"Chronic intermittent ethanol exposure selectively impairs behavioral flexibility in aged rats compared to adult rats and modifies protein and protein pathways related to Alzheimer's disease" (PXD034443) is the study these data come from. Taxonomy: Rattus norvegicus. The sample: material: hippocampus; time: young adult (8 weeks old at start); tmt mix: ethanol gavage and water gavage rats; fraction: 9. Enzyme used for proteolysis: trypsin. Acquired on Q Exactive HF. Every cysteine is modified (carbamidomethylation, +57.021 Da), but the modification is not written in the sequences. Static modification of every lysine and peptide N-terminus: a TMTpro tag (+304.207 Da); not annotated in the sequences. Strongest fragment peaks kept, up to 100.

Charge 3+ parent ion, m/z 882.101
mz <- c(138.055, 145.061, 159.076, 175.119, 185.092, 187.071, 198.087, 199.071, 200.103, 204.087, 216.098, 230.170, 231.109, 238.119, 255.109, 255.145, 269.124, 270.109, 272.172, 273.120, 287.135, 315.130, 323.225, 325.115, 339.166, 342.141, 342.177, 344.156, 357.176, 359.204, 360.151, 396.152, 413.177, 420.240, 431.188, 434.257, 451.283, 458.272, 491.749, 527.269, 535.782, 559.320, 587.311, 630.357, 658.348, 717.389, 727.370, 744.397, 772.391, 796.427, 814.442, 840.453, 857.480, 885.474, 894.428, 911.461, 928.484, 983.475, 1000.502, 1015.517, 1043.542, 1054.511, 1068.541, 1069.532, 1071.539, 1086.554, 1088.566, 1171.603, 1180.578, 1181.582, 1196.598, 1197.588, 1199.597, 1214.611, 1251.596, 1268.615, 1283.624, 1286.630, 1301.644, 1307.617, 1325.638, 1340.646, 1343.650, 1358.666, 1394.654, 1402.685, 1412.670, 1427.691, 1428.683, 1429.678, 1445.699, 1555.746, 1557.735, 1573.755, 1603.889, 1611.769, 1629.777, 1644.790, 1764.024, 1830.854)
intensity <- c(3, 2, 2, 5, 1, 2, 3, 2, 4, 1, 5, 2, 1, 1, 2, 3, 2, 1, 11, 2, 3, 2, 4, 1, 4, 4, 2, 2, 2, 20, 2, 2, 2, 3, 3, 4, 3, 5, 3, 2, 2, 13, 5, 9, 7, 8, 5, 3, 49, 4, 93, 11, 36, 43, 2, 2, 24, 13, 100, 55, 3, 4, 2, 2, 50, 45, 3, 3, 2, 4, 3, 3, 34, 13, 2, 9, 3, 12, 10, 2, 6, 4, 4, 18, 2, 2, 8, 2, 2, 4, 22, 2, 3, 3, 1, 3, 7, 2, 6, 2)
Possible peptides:
#1 EH(ox)ANIDAQSGSQASNPSATVSPR (highly likely, 90%)
Theoretical neutral mass: 2643.2809 Da; Intensity explained: 91%; Bond coverage: 22 of 22; Source protein: NAD-dependent protein deacetylase sirtuin-2 (Sirt2, Q5RJQ4); Position in protein: 310-332; Species: Rattus norvegicus; Observed mass: 2643.281 Da; Stretches of unproven order: none
Annotated peaks: y1 at 175.119; y2 at 272.172; y3 at 359.204; y4 at 458.272; y5 at 559.320; y6 at 630.357; y7 at 717.389; y8 at 814.442; y9 at 928.484; y10 at 1015.517; y11 at 1086.554; y12 at 1214.611; y13 at 1301.644; y14 at 1358.666; y15 at 1445.699; y16 at 1573.755; y17 at 1644.790; b1 at 434.257; b2 at 587.311; b3 at 658.348; b4 at 772.391; b5 at 885.474; b6 at 1000.502; b7 at 1071.539; b8 at 1199.597; b9 at 1286.630; b10 at 1343.650; b13 at 1629.777; b15 at 1830.854; y2-NH3 at 255.145; y3-NH3 at 342.177; y8-H2O at 796.427; y9-NH3 at 911.461; y11-H2O at 1068.541; y11-NH3 at 1069.532; y12-H2O at 1196.598; y12-NH3 at 1197.588; y13-H2O at 1283.624; y14-H2O at 1340.646; y15-H2O at 1427.691; y15-NH3 at 1428.683; y16-H2O at 1555.746; b6-NH3 at 983.475; b6-H2O++ at 491.749; b7-NH3 at 1054.511; b7-H2O++ at 527.269; b8-H2O at 1181.582; b9-H2O at 1268.615; b10-H2O at 1325.638; b11-H2O at 1412.670; b13-H2O at 1611.769; a4 at 744.397; a5 at 857.480; a7 at 1043.542; a8 at 1171.603; internal-SG at 145.061; internal-AS at 159.076; internal-PS at 185.092; internal-DA at 187.071; internal-QS-H2O at 198.087; internal-AQ at 200.103; internal-QS at 216.098; internal-QSG-H2O at 255.109; internal-AQS-H2O at 269.124; internal-QSG at 273.120; internal-AQS at 287.135; internal-DAQ at 315.130; internal-AQSG at 344.156; internal-PSAT at 357.176; internal-QSGS at 360.151